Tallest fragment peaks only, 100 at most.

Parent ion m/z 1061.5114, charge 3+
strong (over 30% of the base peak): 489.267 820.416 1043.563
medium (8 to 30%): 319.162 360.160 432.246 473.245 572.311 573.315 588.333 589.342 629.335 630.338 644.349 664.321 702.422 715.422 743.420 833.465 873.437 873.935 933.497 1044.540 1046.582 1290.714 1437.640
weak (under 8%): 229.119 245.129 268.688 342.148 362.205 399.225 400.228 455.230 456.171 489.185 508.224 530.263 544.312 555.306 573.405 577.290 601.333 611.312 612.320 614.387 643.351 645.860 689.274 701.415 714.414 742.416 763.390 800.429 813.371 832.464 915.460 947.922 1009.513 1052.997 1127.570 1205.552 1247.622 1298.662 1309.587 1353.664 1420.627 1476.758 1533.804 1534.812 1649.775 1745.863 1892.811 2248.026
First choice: AGDSEQTLQNHQQPN[Deamidated]GGEPFLIGVSGGTASGK, fairly confident, 85%
Bond coverage: 13 of 31 | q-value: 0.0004 | Taxon: Homo sapiens | Observed mass: 3181.512 Da | Residues the ladder does not order: A1-T7, L8-Q12, P14-N15, G17-E18, P19-F20, G26-T28, A29-K32
Interpreted peaks: 362.205 = y4+, 577.290 = y7+, 664.321 = y8+, 763.390 = y9+, 820.416 = y10+, 933.497 = y11+, 1046.582 = y12+, 1290.714 = y14+, 645.860 = y14++, 1476.758 = y16+, 1533.804 = y17+, 1745.863 = y19+, 873.437 = y19++, 1247.622 = y25++, 689.274 = b7+, 1309.587 = b12+, 1437.640 = b13+, 1892.811 = b18+, 588.333 = y13-H2O++, 1353.664 = y27-NH3++, 1420.627 = b13-NH3+, 456.171 = int PN[Deamidated]GGE, 508.224 = int QNHQ, 873.935 = y19++ isotope, 1534.812 = y17+ isotope

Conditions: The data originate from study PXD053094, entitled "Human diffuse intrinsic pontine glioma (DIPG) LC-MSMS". Sample from Homo sapiens. Sample details: material: anti-Flag immunoprecipitate from whole-cell lysate; extract: Flag affinity pull-down, SDS-PAGE gel bands. The protein sample was treated with trypsin for digestion. The peptide ions were fragmented by HCD; the mass spectrometer was Q Exactive HF.